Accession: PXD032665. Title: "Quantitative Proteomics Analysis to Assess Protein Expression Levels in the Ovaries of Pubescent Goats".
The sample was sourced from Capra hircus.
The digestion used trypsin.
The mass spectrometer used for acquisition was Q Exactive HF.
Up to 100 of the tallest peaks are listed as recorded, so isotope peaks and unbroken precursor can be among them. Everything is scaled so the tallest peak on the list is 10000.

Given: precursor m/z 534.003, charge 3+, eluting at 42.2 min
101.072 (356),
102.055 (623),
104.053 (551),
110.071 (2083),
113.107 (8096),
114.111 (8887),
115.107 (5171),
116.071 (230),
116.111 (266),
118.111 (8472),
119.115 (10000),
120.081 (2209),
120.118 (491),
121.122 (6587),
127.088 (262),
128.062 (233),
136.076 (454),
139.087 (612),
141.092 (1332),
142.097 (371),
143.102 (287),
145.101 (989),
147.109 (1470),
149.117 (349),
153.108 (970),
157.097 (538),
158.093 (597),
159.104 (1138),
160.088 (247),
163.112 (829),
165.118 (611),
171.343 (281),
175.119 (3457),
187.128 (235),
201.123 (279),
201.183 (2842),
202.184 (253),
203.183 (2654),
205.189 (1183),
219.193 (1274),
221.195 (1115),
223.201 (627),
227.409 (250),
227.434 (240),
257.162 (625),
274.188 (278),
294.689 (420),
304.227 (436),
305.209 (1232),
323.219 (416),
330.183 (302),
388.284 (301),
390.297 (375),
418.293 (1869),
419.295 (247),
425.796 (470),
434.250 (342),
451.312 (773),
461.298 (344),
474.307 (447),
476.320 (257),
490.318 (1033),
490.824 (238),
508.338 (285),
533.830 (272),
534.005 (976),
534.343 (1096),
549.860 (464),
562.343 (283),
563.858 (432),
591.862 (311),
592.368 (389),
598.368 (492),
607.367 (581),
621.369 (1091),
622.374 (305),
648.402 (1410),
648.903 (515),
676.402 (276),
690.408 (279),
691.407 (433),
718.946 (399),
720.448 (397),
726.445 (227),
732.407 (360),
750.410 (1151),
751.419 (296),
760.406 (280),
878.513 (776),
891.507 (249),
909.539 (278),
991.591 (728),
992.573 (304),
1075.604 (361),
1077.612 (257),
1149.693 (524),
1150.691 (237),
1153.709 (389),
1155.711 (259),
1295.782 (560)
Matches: {"[iTRAQ8plex]-LK[iTRAQ8plex]EFSIVR": 0.99}
Modifications: an iTRAQ 8-plex tag on the N-terminus and an iTRAQ 8-plex tag on K2; Calculated monoisotopic mass: 1598.9969 Da; Matched intensity: 61%; Cleavages seen: 7 of 7; Protein: Fibronectin leucine rich transmembrane protein 2 (FLRT2, A0A452DW06); Position in protein: 232-239; Organism: Capra hircus
Identified fragments: 102.055 Imm-E, 113.107 reporter ion, 114.111 reporter ion, 115.107 reporter ion, 116.111 reporter ion, 118.111 reporter ion, 119.115 reporter ion, 120.118 reporter ion, 121.122 reporter ion, 158.093 y1-NH3, 175.119 y1, 257.162 y2-NH3, 274.188 y2, 390.297 a1, 418.293 b1, 419.295 b1 isotope, 425.796 b2^2, 474.307 y4, 490.318 b3^2, 490.824 b3^2 isotope, 534.005 p^3, 534.343 p^3 isotope, 563.858 b4^2, 591.862 y7^2, 592.368 y7^2 isotope, 598.368 b5-H2O^2, 607.367 b5^2, 621.369 y5, 622.374 y5 isotope, 732.407 y6-H2O, 750.410 y6, 751.419 y6 isotope